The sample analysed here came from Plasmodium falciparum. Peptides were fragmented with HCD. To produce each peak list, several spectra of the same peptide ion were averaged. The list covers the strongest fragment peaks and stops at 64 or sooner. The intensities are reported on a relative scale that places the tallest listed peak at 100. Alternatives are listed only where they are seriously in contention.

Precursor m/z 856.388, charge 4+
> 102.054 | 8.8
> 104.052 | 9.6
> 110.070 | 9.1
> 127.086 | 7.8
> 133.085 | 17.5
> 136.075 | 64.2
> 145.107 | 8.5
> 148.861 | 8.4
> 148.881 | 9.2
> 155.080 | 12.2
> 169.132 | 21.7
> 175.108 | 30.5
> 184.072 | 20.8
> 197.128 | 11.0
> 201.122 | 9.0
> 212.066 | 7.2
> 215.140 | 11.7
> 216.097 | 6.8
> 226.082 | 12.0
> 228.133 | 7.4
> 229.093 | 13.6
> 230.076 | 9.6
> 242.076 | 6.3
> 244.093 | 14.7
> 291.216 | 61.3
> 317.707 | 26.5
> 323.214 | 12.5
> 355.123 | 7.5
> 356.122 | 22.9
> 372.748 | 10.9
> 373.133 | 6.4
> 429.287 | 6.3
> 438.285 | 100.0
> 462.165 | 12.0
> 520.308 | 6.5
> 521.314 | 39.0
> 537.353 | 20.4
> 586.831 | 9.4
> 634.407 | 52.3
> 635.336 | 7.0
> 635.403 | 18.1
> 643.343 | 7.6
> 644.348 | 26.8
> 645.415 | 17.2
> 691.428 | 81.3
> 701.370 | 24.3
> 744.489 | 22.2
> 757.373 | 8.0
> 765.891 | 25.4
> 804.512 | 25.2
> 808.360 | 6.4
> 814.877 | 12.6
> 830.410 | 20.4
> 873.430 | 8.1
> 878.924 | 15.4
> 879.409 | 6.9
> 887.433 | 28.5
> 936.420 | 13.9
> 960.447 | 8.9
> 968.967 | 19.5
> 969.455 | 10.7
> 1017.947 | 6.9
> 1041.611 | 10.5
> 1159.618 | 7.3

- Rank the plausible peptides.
  (itraq4)-K(itraq4)VEVLS(ph)DMDNEENYMNS(ph)GDLGPVFK(itraq4) [high]

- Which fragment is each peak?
  immonium E (102.054), immonium M (104.052), internal GP-CO (127.086), immonium Y (136.075), tag ion (145.107), internal GP (155.080), internal PV-CO (169.132), internal PV (197.128), internal NE-CO (216.097), internal NE-H2O (226.082), internal DN (230.076), internal NE (244.093), y1 (291.216), y4++ (317.707), b3++ (323.214), internal NEE-H2O (355.123), b4++ (372.748), internal NEE (373.133), b5++ (429.287), y2 (438.285), b7-H3PO4++ (521.314), y3 (537.353), b8-H3PO4++ (586.831), y4 (634.407), y4 isotope (635.403), b9-H3PO4++ (644.348), b3 (645.415), y5 (691.428), b10-H3PO4++ (701.370), b4 (744.489), b11-H3PO4++ (765.891), y6 (804.512), b11++ (814.877), b12-H3PO4++ (830.410), b12++ (879.409), b13-H3PO4++ (887.433), b13++ (936.420), b14-H3PO4++ (968.967), b14-H3PO4++ isotope (969.455), b14++ (1017.947), y10-H3PO4 (1159.618)

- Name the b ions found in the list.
  b3, b4, b5, b11, b12, b13 and b14.

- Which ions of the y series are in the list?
  y1, y2, y3, y4, y5 and y6.